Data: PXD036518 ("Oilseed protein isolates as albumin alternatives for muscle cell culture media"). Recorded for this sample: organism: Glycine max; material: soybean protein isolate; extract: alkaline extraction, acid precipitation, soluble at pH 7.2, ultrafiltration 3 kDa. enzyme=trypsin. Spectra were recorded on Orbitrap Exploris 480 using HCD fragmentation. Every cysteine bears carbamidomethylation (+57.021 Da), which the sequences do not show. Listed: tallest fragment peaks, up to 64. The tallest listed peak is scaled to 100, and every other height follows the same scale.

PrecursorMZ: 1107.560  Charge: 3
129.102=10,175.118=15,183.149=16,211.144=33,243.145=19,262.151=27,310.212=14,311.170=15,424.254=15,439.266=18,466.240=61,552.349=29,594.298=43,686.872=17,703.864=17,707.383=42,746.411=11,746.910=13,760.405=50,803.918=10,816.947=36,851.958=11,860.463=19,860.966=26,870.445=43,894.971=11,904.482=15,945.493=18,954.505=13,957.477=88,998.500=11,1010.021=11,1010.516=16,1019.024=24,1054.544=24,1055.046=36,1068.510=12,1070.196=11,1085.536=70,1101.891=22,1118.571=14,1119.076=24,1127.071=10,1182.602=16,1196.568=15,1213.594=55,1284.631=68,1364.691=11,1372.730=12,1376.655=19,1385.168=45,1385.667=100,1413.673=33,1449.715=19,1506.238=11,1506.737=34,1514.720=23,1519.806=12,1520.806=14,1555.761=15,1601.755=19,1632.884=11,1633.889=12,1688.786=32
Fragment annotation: 175.118 [y1+]; 262.151 [y2+]; 466.240 [y4+]; 594.298 [y5+]; 707.383 [y6+]; 870.445 [y7+]; 957.477 [y8+]; 1085.536 [y9+]; 1213.594 [y10+]; 1284.631 [y11+]; 1413.673 [y12+]; 1514.720 [y13+]; 1601.755 [y14+]; 1688.786 [y15+]; 1385.168 [y24++]; 1506.238 [y26++]; 1555.761 [y27++]; 211.144 [b2+]; 310.212 [b3+]; 424.254 [b4+]; 552.349 [b5+]; 1372.730 [b12+]; 686.872 [b12++]; 1519.806 [b13+]; 760.405 [b13++]; 1632.884 [b14+]; 816.947 [b14++]; 860.463 [b15++]; 954.505 [b17++]; 1019.024 [b18++]; 1054.544 [b19++]; 1118.571 [b20++]; 1182.602 [b21++]; 1068.510 [y9-NH3+]; 1196.568 [y10-NH3+]; 1376.655 [y24-NH3++]; 894.971 [b16-H2O++]; 945.493 [b17-H2O++]; 1010.021 [b18-H2O++]; 1010.516 [b18-NH3++]; 183.149 [a2+]; 1101.891 [precursor-NH3+++]; 243.145 [internal-NK]; 311.170 [internal-PVN]; 439.266 [internal-PVNK]; 860.966 [b15++ isotope]; 1055.046 [b19++ isotope]; 1119.076 [b20++ isotope]; 1385.667 [y24++ isotope]; 1506.737 [y26++ isotope]; 1520.806 [b13+ isotope]; 1633.889 [b14+ isotope]
Match: IPVNKPGRFESFFLSSTEAQQSYLQGFSR (near certain)
Elemental formula: C151H226N40O45
Theoretical neutral mass: 3319.6626 Da
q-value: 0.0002
Measured neutral mass: 3319.658 Da